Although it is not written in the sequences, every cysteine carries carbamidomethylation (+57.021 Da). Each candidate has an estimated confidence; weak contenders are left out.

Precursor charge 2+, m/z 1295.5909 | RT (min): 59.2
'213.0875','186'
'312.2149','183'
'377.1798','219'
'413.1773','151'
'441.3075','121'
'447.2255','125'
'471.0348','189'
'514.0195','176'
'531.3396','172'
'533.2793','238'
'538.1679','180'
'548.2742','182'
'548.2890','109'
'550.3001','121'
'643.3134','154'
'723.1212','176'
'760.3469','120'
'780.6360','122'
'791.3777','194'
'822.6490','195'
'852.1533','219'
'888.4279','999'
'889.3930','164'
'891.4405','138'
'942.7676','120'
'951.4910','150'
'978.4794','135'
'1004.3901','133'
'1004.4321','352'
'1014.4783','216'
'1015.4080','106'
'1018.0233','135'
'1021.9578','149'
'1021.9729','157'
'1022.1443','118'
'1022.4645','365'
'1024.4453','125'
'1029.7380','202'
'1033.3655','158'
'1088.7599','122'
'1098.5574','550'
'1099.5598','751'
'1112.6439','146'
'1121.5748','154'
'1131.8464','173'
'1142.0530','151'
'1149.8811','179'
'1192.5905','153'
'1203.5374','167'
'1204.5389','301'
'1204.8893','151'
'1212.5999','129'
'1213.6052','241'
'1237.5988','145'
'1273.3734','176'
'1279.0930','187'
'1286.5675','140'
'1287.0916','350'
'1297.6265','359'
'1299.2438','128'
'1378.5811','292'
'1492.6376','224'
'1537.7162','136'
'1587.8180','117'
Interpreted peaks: 377.1798: y4, 533.2793: y5, 791.3777: y7, 888.4279: y8, 1098.5574: y10, 1212.5999: y11, 1021.9578: y18^2+, 1203.5374: y21^2+, 447.2255: b4, 548.2742: b5, 760.3469: b7, 889.3930: b8, 1004.4321: b9, 1378.5811: b12, 1492.6376: b13, 1204.5389: b22-NH3^2+, 1286.5675: p-H2O^2+, 1287.0916: p-NH3^2+, 1099.5598: y10 isotope
Assignment: AIFDTPDEDPNYNPLPEERPGGF (almost certain)
PTMs: none
Molecular formula: C116H164N28O40
Matched intensity: 43%
Bond coverage: 12 of 22
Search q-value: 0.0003
Stretches of unproven order: A1-I2, F3-D4, P6-D7, P10-Y12, P14-L15, P20-F23

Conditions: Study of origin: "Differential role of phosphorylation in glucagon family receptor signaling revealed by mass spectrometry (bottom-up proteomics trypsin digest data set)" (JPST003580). Source species: Homo sapiens. Conditions of this sample: strain: FreeStyle 293-F; material: cells; treatment: vehicle (DMSO); time: 10 min. The proteins underwent trypsin digestion.